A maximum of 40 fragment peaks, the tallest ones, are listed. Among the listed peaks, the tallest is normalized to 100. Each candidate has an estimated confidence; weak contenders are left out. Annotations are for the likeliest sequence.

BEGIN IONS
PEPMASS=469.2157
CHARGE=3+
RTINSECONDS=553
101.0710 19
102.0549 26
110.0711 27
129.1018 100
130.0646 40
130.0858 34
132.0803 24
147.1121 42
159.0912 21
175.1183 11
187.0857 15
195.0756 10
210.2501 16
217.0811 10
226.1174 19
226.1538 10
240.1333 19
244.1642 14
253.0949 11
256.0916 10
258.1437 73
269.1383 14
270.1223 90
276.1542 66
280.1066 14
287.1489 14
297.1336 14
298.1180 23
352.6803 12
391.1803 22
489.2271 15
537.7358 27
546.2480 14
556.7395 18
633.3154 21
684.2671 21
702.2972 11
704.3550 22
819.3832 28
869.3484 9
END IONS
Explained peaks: 147.1121 (y1); 276.1542 (y2); 391.1803 (y3); 633.3154 (y5); 704.3550 (y6); 352.6803 (y6++); 819.3832 (y7); 489.2271 (y9++); 546.2480 (y10++); 129.1018 (y1-H2O); 130.0858 (y1-NH3); 258.1437 (y2-H2O); 187.0857 (y3-H2O++); 537.7358 (y10-NH3++); 297.1336 (b2-H2O); 298.1180 (b2-NH3); 684.2671 (b6-H2O); 869.3484 (b8-H2O); 556.7395 (b10-H2O++); 101.0710 (a1); 287.1489 (a2); 217.0811 (internal TD); 102.0549 (imm E); 159.0912 (imm W)
Assignment: QWNGTDANKDEK
Posterior probability: 0.99
Monoisotopic mass: 1404.6270 Da
Precursor error: -1.2 ppm
Intensity explained: 66%
Observed mass: 1404.625 Da
Specificity: one end was not made by the enzyme
Residues whose order the peaks leave open: Q1-W2, G4-T5, N8-K9

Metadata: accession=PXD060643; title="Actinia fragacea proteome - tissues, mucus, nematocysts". Species sampled: Actinia fragacea. Sample conditions: extract: SDT buffer protein extract, trypsin digest. The proteins had been digested by trypsin. Instrument: Q Exactive HF (fragmentation by HCD).